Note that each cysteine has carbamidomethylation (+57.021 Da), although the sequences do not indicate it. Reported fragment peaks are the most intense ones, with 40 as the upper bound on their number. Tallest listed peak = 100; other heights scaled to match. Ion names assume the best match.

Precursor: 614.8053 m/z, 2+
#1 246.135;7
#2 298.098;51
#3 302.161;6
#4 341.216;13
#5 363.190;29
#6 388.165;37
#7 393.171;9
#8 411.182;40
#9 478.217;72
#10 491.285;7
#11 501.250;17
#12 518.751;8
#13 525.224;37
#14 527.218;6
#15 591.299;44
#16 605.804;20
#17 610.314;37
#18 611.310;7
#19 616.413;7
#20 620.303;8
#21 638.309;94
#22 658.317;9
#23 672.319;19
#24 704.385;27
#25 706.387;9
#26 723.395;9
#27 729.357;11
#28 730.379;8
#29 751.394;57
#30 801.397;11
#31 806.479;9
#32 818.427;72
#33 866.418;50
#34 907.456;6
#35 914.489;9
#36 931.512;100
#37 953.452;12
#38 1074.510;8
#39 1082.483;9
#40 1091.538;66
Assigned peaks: 363.190: y3; 478.217: y4; 591.299: y5; 704.385: y6; 818.427: y7; 931.512: y8; 1091.538: y9; 298.098: b2; 411.182: b3; 525.224: b4; 638.309: b5; 751.394: b6; 866.418: b7; 953.452: b8; 801.397: y7-17; 914.489: y8-17; 1074.510: y9-17; 393.171: b3-18; 620.303: b5-18; 610.314: a5; 723.395: a6; 605.804: precursor-18^2; 388.165: internal CIN; 501.250: internal CINL
Candidate peptides:
  HCINLIDSEK (99%)
Mods: only the fixed ones | Monoisotopic mass: 1227.5918 Da | Matched intensity: 87% | Backbone bonds with an ion: 8 of 9 | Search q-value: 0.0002 | Neutral mass: 1227.596 Da | Order not fixed by the main ion series: E9-K10

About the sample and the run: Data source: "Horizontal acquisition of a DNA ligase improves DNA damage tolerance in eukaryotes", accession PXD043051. Taxon: Adineta vaga. The sample: material: whole animal soluble protein extract. Digestion: trypsin. Measured on timsTOF Pro.